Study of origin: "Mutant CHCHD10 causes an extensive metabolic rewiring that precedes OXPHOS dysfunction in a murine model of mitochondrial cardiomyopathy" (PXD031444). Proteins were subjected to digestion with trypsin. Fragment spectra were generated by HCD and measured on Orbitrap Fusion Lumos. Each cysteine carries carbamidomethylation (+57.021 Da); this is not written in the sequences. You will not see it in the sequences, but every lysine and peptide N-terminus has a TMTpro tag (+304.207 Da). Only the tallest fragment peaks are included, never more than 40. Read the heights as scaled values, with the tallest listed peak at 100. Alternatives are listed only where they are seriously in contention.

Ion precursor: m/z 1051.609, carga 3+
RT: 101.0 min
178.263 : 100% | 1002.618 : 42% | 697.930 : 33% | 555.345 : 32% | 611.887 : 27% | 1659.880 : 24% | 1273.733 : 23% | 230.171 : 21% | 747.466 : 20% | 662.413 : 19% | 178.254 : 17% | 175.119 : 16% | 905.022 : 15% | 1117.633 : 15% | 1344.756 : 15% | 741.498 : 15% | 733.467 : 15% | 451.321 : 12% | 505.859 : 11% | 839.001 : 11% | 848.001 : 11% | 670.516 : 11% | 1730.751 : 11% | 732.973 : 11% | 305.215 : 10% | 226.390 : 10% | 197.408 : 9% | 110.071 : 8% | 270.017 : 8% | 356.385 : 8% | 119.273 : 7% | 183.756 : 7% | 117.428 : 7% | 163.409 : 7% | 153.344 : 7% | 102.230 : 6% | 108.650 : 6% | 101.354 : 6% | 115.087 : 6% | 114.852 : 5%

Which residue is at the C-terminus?
Arginine (R)

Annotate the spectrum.
y1 = 175.119, y7 = 741.498, y9 = 1002.618, y10 = 1117.633, y12 = 1273.733, y13 = 1344.756, y16 = 1659.880, b5++ = 555.345, b6++ = 611.887, b7++ = 662.413, b8++ = 697.930, b9++ = 747.466, b11++ = 848.001, b12++ = 905.022, b11-H2O++ = 839.001, whole tag = 305.215

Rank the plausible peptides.
TGVKDLTAVSNNAGVDNFGLGLLLR 0.99

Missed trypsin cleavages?
1 missed: after K4.